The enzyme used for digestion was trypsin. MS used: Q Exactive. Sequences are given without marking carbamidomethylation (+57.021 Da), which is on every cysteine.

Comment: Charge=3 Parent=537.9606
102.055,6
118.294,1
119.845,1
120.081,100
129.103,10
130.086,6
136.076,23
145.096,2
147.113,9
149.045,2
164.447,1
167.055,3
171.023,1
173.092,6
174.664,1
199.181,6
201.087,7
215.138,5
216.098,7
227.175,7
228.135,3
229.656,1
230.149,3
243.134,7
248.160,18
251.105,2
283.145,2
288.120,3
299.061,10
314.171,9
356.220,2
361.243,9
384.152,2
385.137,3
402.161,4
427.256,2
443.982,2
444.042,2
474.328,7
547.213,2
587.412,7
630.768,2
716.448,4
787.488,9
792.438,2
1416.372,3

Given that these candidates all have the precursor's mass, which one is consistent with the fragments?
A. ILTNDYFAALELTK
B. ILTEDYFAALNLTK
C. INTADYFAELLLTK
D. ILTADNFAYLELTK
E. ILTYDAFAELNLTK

Answer: C
Count the b and y ions that match: 4 for A, 4 for B, 8 for C, 4 for D and 4 for E.

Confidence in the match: high, 99%
Ion assignments: imm F = 120.081, imm Y = 136.076, y2 = 248.160, y1-H2O = 129.103, y7 = 787.488, y3 = 361.243, y1 = 147.113, internal AEL = 314.171, internal EL = 243.134, y5 = 587.412, internal LL = 227.175, internal AE = 201.087, y4 = 474.328, internal NT = 216.098, y1-NH3 = 130.086, internal LL-CO = 199.181, imm E = 102.055, internal TA = 173.092, internal LT = 215.138, internal NTAD = 402.161, y6 = 716.448, internal TAD = 288.120, b2 = 228.135, y2-H2O = 230.149, internal AELL = 427.256, internal TA-CO = 145.096, internal ELL = 356.220